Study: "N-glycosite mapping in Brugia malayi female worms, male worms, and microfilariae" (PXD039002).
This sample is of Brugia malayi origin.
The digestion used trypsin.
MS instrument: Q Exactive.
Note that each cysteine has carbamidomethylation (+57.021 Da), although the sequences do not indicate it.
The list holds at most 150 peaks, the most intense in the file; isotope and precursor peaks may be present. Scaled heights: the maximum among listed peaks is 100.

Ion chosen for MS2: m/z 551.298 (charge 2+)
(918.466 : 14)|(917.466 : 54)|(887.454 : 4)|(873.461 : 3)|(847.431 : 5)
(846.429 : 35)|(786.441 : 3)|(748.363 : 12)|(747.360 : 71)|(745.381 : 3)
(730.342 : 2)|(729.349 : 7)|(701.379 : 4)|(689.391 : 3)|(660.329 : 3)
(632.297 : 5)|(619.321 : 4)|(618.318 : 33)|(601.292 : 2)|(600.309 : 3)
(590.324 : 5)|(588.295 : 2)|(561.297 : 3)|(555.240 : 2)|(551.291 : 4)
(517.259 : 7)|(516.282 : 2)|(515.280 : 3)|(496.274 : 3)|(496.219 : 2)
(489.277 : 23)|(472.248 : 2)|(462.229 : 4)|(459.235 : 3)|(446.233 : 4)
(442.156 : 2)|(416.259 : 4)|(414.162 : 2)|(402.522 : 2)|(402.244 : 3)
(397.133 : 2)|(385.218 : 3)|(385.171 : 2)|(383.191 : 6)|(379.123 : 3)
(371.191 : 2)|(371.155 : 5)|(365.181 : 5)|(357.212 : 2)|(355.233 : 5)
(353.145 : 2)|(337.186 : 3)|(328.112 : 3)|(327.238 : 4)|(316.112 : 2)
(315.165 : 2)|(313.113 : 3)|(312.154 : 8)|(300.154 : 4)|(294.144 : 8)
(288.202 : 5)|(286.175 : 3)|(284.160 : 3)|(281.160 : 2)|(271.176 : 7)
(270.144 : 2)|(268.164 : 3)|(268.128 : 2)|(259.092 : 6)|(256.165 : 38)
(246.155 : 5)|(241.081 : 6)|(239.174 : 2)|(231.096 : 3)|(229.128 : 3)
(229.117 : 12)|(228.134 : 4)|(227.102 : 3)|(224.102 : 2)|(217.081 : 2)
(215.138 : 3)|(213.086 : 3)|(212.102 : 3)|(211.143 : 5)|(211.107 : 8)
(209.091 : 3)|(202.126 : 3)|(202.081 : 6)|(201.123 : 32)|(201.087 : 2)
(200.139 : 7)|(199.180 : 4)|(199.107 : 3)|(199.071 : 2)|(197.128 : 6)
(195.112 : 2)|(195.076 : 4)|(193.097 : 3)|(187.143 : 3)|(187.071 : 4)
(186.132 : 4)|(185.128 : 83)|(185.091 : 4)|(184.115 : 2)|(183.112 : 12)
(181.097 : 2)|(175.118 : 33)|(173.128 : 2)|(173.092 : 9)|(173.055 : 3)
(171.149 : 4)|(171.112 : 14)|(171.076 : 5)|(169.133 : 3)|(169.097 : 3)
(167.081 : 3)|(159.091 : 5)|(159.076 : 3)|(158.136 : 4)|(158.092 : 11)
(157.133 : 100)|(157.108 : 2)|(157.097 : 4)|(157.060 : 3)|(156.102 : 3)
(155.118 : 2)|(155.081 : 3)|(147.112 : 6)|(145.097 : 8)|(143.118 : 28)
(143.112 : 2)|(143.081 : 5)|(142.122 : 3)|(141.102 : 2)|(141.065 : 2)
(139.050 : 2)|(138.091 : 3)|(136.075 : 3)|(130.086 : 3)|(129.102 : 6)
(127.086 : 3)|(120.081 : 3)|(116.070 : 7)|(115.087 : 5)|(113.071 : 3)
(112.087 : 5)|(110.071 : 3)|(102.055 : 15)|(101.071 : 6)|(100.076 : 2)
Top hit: ALAVEESNLR
Confidence in the match: confident
PTMs: none | Calculated monoisotopic mass: 1100.5826 Da | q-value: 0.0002 | From protein: Bm9712 (Bm9712, A0A0J9XSY9) | Protein positions: 186-195 | Precursor neutral mass: 1100.581 Da
What each peak is: a2 = 157.133, b2 = 185.128, y6 = 747.360, y8 = 917.466, b3 = 256.165, y7 = 846.429, y5 = 618.318, y1 = 175.118, int VE-CO = 201.123, int AV-CO = 143.118, y4 = 489.277, imm. E = 102.055, y8 isotope = 918.466, int AV = 171.112, int VE = 229.117, y6 isotope = 748.363, y1-NH3 = 158.092, int VE-H2O = 211.107, y2-NH3 = 271.176, y6-H2O = 729.349, int NL-CO = 200.139, int EE = 259.092, int SN = 202.081, int EE-H2O = 241.081, y2 = 288.202, b4 = 355.233, y6-H2O^2+ = 365.181, imm. R-NH3 = 112.087, y7 isotope = 847.431, a4 = 327.238, int AVE = 300.154, int NL = 228.134, b2 isotope = 186.132, y5 isotope = 619.321, a2 isotope = 158.136, int VE-CO isotope = 202.126, y5-H2O = 600.309, y3-NH3 = 385.218, y3 = 402.244, y8^2+ = 459.235, int EE-CO = 231.096, int ES-H2O = 199.071, int ES = 217.081, int SNL = 315.165, y5-NH3 = 601.292, y4-NH3 = 472.248, y1-H2O = 157.108